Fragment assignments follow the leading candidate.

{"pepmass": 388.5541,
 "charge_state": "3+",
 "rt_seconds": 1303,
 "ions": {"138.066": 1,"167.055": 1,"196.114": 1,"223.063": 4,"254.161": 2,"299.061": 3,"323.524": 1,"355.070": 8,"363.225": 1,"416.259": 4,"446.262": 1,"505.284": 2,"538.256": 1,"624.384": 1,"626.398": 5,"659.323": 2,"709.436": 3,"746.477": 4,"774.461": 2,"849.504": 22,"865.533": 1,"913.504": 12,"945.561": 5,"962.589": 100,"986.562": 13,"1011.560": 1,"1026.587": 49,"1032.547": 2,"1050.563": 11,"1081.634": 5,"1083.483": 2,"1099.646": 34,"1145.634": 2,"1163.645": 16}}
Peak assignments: 416.259: y3 +QRL | 626.398: y5 +PL | 1026.587: y8 +PRM(ox) | 196.114: b3++ +HPR | 538.256: b4 +M(ox) | 1032.547: b8 | 709.436: y6-CH4SO | 865.533: y7-CH4SO | 962.589: y8-CH4SO | 505.284: y8-NH3++ | 363.225: a3 | 1163.645: p
Best hit: HPRM(ox)PLQRL - firm, 99%
Mods: oxidation on M4 | Chemical formula: C50H86N18O12S | Backbone bonds with an ion: 5 of 8 | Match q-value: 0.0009 | Protein: RING finger protein 44 (RNF44, Q7L0R7) | Protein positions: 210-218 | Taxon: Homo sapiens | Measured neutral mass: 1162.640 Da | Residues whose order the peaks leave open: P2-R3, P5-L6, Q7-R8

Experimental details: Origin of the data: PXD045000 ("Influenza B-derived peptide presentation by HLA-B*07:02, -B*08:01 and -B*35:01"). Sample: Homo sapiens. Experimental condition: strain: C1R.B*07:02; material: B-lymphoblastoid cells; genotype: transfected with HLA-B*07:02; treatment: uninfected; extract: HLA class I peptides immunopurified with W6/32 antibody; fraction: pool 6. Enzyme field: none; sample not digested. Instrument for these spectra: Q Exactive.